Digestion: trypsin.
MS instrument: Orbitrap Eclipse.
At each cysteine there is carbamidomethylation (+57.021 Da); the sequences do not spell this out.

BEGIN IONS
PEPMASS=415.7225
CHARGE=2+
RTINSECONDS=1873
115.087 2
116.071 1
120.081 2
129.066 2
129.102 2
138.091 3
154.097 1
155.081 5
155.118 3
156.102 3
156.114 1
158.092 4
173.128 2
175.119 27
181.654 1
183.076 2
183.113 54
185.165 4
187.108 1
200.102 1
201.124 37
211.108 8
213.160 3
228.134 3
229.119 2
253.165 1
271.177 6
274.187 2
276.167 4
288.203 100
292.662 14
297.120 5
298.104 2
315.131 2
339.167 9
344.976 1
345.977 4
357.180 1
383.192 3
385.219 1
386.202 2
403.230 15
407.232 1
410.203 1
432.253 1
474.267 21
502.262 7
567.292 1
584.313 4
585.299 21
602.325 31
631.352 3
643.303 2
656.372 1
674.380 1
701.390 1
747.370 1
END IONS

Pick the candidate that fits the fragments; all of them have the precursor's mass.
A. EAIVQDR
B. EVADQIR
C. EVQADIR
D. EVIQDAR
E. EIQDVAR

It's C: EVQADIR.

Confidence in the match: almost certain, 99%
Interpreted peaks: y2 = 288.203, a2 = 201.124, y5 = 602.325, y1 = 175.119, y5-NH3 = 585.299, y4 = 474.267, y3 = 403.230, y5-H2O++ = 292.662, b3-H2O = 339.167, b2-H2O = 211.108, y2-NH3 = 271.177, y1-NH3 = 158.092, y5-H2O = 584.313, internal VQ = 228.134, b2 = 229.119, y3-NH3 = 386.202, internal QAD = 315.131, y6 = 701.390, y3-H2O = 385.219, b3 = 357.180, b4-H2O = 410.203, internal QA = 200.102